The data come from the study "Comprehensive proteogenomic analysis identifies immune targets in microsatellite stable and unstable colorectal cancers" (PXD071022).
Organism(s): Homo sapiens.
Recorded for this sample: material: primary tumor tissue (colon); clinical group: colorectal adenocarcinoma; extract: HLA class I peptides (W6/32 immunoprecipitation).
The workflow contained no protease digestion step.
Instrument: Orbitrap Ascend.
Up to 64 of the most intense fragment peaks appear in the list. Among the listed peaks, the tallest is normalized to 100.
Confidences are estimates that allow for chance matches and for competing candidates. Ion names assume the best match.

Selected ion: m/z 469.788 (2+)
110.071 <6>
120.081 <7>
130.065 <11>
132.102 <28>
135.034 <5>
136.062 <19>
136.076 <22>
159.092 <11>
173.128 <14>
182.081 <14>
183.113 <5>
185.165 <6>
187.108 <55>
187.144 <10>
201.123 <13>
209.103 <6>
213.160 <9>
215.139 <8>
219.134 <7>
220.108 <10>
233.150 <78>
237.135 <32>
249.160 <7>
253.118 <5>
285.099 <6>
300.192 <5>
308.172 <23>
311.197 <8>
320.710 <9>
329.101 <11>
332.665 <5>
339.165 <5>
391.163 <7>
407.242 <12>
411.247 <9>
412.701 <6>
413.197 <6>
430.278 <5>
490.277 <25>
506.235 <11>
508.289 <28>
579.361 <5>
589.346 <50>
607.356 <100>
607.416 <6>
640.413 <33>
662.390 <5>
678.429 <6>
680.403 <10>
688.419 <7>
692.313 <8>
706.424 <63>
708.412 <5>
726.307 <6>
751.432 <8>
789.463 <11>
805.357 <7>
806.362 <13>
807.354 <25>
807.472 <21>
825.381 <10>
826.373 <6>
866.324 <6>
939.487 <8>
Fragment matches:
110.071 Imm-H
132.102 y1
173.128 internal VT-CO
183.113 internal VT-H2O
201.123 internal VT
209.103 internal HA
215.139 y2-H2O
233.150 y2
237.135 b2
300.192 internal VTV
308.172 b3
407.242 b4
411.247 y8-H2O(2+)
490.277 b5-H2O
508.289 b5
579.361 a6
589.346 b6-H2O
607.356 b6
678.429 a7
688.419 b7-H2O
706.424 b7
789.463 b8-H2O
807.472 b8
Sequence: VHAVTVVTL, probability 99%
Molecular formula: C43H75N11O12; Matched intensity: 57%; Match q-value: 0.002; Protein match: Caveolae-associated protein 3 (CAVIN3, Q969G5)